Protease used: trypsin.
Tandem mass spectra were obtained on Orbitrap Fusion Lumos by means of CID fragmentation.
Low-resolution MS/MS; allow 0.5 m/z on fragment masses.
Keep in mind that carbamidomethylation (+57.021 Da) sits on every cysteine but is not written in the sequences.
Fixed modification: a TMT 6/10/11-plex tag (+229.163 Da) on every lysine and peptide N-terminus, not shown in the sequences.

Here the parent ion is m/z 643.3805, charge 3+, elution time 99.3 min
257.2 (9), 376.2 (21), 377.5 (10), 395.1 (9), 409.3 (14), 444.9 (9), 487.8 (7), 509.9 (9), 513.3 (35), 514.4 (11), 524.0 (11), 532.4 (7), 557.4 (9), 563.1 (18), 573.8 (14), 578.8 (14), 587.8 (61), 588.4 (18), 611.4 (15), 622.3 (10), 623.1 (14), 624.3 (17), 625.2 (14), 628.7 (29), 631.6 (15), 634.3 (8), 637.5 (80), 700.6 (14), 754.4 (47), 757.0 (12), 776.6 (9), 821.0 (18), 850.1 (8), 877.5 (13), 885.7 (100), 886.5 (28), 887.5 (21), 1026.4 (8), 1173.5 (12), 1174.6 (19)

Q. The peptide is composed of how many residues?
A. The peptide is 13 residues long.

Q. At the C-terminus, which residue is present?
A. Arginine, R.

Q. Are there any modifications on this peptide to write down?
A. No, nothing to report.

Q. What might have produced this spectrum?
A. TKEAGTQPQLQIR
Conf.: high

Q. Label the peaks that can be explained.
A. 409.3 -> b3++; 444.9 -> b4++; 524.0 -> b6++; 578.8 -> b7-H2O++; 587.8 -> b7++; 637.5 -> precursor-H2O+++; 700.6 -> b9++; 754.4 -> y6+; 757.0 -> b10++; 821.0 -> b11++; 877.5 -> b12++; 1174.6 -> b7+

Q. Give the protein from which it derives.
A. Hypoxia up-regulated protein 1 (Hyou1, Q63617), residues 250 to 262.

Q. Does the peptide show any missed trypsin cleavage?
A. Number missed: 1, directly after K2.